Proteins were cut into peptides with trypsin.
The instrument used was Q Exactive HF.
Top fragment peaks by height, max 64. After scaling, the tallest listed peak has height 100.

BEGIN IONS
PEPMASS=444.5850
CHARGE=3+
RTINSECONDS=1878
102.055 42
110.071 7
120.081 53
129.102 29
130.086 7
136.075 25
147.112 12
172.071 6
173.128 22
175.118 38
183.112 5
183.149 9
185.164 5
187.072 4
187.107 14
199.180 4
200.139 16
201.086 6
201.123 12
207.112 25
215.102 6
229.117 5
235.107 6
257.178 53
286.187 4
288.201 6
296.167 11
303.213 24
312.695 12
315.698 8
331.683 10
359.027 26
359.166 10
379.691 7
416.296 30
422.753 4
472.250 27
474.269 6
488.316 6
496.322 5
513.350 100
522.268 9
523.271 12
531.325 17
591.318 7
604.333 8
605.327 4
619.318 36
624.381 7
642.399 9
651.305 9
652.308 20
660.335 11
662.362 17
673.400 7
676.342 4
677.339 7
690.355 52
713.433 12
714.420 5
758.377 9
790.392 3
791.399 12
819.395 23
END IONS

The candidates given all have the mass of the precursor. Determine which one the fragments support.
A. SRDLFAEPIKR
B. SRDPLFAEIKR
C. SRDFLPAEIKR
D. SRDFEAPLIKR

The answer is A.

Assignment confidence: 99%
Interpreted peaks:
175.118 → y1+ +R
303.213 → y2+ +K
416.296 → y3+ +I
513.350 → y4+ +P
257.178 → y4++
713.433 → y6+ +AE
359.166 → b3+ +SRD
472.250 → b4+ +L
619.318 → b5+ +F
690.355 → b6+ +A
819.395 → b7+ +E
286.187 → y2-NH3+
200.139 → y3-NH3++
496.322 → y4-NH3+
624.381 → y5-H2O+
312.695 → y5-H2O++
662.362 → a6+
791.399 → a7+
201.086 → AE internal
201.123 → DL-CO internal
229.117 → DL internal
102.055 → imm. E
120.081 → imm. F